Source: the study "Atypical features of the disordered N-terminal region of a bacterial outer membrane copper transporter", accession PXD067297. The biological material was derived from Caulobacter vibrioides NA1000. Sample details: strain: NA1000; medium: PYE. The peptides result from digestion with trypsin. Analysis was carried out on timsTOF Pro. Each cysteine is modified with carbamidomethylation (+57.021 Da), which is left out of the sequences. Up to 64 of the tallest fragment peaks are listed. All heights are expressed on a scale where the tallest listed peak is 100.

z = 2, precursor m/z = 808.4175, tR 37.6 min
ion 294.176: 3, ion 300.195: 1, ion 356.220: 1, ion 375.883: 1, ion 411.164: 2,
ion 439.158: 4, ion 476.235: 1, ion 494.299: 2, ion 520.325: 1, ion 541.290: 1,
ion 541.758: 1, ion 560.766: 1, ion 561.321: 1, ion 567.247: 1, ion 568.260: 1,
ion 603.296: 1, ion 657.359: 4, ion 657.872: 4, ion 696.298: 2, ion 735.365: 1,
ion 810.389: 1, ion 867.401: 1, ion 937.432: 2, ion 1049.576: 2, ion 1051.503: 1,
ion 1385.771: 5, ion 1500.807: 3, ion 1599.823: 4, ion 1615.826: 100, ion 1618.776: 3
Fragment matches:
294.18 y2 +FK
494.30 y4 +TV
1049.58 y9
657.87 y11++ +HK
1385.77 y12 +A
1500.81 y13 +D
439.16 b4
567.25 b5 +K
696.30 b6 +E
1051.50 b9 +ELL
735.37 b13++
603.30 b11-H2O++
411.16 a4
1615.83 p
Call: DDAHKEELLATVFK
Confidence: 99%
Modifications: none | Calculated monoisotopic mass: 1614.8253 Da | Intensity explained: 84% | Cleavages seen: 10 of 13 | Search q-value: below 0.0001 | Source protein: DNA topoisomerase 4 subunit B (parE, O54479) | Location: 606-619 | Species: Caulobacter vibrioides | Residues whose order the peaks leave open: E7-L9, T11-V12